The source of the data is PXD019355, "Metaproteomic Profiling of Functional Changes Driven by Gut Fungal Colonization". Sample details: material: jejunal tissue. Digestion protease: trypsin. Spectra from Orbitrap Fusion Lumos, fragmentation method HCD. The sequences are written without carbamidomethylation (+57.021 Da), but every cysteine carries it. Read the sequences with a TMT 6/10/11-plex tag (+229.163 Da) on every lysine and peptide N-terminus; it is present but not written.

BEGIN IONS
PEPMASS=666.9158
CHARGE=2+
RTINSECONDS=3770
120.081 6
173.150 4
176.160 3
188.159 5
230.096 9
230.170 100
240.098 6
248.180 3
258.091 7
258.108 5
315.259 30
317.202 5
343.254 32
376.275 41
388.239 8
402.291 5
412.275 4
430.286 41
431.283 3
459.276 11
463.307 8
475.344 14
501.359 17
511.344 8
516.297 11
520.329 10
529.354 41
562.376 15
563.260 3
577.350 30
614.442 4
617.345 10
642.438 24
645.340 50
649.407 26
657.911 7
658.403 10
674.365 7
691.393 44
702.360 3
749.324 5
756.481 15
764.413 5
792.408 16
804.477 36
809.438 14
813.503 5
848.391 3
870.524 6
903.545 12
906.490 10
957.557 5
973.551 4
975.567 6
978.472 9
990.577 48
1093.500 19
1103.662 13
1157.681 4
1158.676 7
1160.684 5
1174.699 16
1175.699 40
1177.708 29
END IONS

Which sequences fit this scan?
ISVINGGSK (firm, 99%)

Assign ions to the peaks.
* 230.170 = tag ion
* 315.259 = a_1
* 343.254 = b_1
* 376.275 = y_1
* 402.291 = a_2
* 412.275 = b_2-18
* 430.286 = b_2
* 463.307 = y_2
* 501.359 = a_3
* 511.344 = b_3-18
* 520.329 = y_3
* 529.354 = b_3
* 577.350 = y_4
* 614.442 = a_4
* 642.438 = b_4
* 657.911 = precursor-18^2
* 658.403 = precursor-17^2
* 674.365 = y_5-17
* 691.393 = y_5
* 756.481 = b_5
* 804.477 = y_6
* 813.503 = b_6
* 870.524 = b_7
* 903.545 = y_7
* 957.557 = b_8
* 973.551 = y_8-17
* 990.577 = y_8

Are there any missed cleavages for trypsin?
None were missed.

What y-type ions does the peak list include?
y1, y2, y3, y4, y5, y6, y7 and y8.